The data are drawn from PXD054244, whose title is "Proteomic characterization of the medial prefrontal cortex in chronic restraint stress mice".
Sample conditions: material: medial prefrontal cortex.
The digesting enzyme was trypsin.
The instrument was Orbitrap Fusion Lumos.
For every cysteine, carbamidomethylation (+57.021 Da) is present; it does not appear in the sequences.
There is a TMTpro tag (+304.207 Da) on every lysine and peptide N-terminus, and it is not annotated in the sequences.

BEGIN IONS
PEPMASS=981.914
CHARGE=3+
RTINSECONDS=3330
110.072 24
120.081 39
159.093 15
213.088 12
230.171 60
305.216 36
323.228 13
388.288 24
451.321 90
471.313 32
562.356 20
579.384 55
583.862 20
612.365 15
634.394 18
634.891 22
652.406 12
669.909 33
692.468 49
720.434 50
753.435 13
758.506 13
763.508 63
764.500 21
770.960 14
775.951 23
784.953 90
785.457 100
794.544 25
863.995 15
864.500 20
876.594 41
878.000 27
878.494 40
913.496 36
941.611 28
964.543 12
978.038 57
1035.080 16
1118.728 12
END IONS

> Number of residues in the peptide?
18 residues in total.

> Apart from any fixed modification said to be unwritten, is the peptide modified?
None.

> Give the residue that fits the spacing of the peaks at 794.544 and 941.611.
Observed difference: 147.067. Matching residue: phenylalanine (F). Residue mass: 147.068.

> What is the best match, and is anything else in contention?
GKFPQTATEWAEILALQK (99%)

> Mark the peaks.
451.321 y1; 579.384 y2; 692.468 y3; 763.508 y4; 876.594 y5; 1118.728 y7; 794.544 b2; 941.611 b3; 471.313 b3²⁺; 583.862 b5²⁺; 634.394 b6²⁺; 669.909 b7²⁺; 720.434 b8²⁺; 784.953 b9²⁺; 878.000 b10²⁺; 913.496 b11²⁺; 978.038 b12²⁺; 562.356 y2-NH3; 775.951 b9-H2O²⁺; 120.081 F immonium; 159.093 W immonium; 305.216 intact tag; 634.891 b6²⁺ M+1; 785.457 b9²⁺ M+1

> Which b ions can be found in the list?
b2, b3, b5, b6, b7, b8, b9, b10, b11 and b12.

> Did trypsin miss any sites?
Cleavage did not occur after K2; the total is 1.

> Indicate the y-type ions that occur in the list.
y1, y2, y3, y4, y5 and y7.

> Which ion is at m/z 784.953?
The peak at m/z 784.953 belongs to b9²⁺, i.e. the first 9 residues (GKFPQTATE), charge 2+.